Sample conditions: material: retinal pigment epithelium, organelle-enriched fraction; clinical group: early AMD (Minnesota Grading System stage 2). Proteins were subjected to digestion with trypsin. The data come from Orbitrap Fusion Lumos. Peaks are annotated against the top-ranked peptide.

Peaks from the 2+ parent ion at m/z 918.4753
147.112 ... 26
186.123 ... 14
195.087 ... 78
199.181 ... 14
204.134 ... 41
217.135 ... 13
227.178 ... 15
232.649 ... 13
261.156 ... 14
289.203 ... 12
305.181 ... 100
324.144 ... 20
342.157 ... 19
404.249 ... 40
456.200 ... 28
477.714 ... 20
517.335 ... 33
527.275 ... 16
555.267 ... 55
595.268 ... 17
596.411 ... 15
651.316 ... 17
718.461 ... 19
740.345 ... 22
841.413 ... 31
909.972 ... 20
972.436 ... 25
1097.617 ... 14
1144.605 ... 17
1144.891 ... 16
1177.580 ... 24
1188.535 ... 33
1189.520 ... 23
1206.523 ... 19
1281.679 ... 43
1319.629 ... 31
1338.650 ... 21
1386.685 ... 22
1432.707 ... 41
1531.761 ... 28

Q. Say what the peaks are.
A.
y1 147.11
y2 204.13
y3 305.18
y4 404.25
y5 517.34
y12 1281.68
b2 195.09
b3 342.16
b4 456.20
b5 555.27
b7 740.35
b9 972.44
b11 1206.52
b12 1319.63
b13 1432.71
b14 1531.76
y2-H2O 186.12
b3-H2O 324.14
b6-NH3 595.27
b9-H2O++ 477.71
b11-H2O 1188.54
b11-NH3 1189.52
b12-H2O++ 651.32
a5 527.28
precursor-NH3++ 909.97

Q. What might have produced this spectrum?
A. HGFNVGQTMFSLLVTGK, probability 0.99

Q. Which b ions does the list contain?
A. b2, b3, b4, b5, b7, b9, b11, b12, b13 and b14.

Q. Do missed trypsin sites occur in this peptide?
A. No, none.

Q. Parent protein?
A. Rod cGMP-specific 3',5'-cyclic phosphodiesterase subunit alpha (PDE6A, P16499), residues 563 to 579.

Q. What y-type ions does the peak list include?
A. y1, y2, y3, y4, y5 and y12.